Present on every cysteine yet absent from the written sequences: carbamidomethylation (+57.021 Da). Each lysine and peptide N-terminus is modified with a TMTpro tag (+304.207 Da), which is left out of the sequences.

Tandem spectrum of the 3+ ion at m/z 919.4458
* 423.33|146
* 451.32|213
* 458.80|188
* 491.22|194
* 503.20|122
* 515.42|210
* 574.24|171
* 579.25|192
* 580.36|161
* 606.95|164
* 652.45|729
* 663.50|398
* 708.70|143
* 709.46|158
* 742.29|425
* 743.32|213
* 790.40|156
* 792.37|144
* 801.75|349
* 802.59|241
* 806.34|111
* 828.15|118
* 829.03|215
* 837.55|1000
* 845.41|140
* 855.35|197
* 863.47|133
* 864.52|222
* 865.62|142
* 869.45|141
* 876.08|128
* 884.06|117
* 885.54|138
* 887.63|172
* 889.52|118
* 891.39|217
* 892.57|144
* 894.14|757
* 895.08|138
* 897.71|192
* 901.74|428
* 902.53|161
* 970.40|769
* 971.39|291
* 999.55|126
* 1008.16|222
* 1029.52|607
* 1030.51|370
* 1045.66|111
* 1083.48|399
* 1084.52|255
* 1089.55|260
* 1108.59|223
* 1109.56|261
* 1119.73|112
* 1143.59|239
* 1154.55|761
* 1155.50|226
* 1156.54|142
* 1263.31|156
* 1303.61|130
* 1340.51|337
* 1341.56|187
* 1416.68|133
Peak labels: 579.25 -> y5, 742.29 -> y6, 855.35 -> y7, 970.40 -> y8, 1083.48 -> y9, 1154.55 -> y10, 1340.51 -> y12, 864.52 -> y15²⁺, 491.22 -> b2, 845.41 -> b5, 1029.52 -> b7, 1143.59 -> b8, 1303.61 -> b9, 652.45 -> b9²⁺, 1416.68 -> b10, 801.75 -> b12²⁺, 837.55 -> b13²⁺, 894.14 -> b14²⁺, 1008.16 -> b16²⁺, 1089.55 -> b17²⁺, 1263.31 -> b20²⁺, 743.32 -> y6 13C, 971.39 -> y8 13C, 1030.51 -> b7 13C, 1084.52 -> y9 13C, 1155.50 -> y10 13C, 1341.56 -> y12 13C
Best candidate: ADPQEAINCLN(+0.98)AAIDIYTDMGR
Est. probability: 0.95
Elemental formula: C110[13C]7H187N29[15N]2O41S2
Calculated mass: 2755.3118 Da
Precursor mass error: +1.4 ppm
Cleavages seen: 13 of 21
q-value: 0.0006
Protein: Beta-soluble NSF attachment protein (NAPB, Q9H115)
Location: 95-116
Precursor neutral mass: 2755.316 Da
Order not fixed by the main ion series: A1-D2, P3-E5, A6-I7, N11-A12, T18-M20, G21-R22

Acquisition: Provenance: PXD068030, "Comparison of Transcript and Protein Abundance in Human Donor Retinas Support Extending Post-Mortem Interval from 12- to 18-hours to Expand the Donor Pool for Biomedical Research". Sample species: Homo sapiens. Experimental condition: material: retina (macular punch inferior to fovea); mixed in multiplex: post-mortem interval 12 h and 18 h, 7 donors; fraction: high pH fraction 21% acetonitrile. The proteins were cleaved with trypsin. Instrument: Orbitrap Eclipse (fragmentation by CID). The fragment scans are low resolution (about ±0.5 m/z).